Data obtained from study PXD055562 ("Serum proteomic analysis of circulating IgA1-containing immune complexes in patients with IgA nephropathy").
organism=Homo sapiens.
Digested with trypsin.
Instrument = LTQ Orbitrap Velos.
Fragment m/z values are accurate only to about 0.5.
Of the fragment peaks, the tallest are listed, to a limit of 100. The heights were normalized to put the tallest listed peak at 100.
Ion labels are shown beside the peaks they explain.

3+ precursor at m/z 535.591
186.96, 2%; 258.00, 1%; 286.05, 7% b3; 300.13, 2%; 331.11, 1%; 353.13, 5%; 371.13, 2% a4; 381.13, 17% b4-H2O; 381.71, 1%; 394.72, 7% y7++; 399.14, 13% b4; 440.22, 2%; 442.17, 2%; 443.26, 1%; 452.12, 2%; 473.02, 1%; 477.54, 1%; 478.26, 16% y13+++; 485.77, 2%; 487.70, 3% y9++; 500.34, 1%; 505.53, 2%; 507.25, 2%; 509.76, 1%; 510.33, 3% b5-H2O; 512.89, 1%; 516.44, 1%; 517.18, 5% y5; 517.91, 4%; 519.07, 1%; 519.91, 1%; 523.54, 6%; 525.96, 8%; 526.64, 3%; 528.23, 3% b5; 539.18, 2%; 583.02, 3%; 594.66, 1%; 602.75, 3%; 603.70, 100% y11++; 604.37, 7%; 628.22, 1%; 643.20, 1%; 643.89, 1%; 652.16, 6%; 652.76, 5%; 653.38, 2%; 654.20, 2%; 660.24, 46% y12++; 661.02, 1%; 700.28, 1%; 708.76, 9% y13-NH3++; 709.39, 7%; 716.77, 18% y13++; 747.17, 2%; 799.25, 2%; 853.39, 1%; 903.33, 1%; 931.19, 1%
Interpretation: GDLLECADDRADLAK 99%
Mods: none | Elemental formula: C65H109N19O26S | Calculated monoisotopic mass: 1603.7512 Da | Intensity explained: 70% | Cleavages seen: 7 of 14 | Observed mass: 1603.751 Da | Peptide ends: one end was not made by the enzyme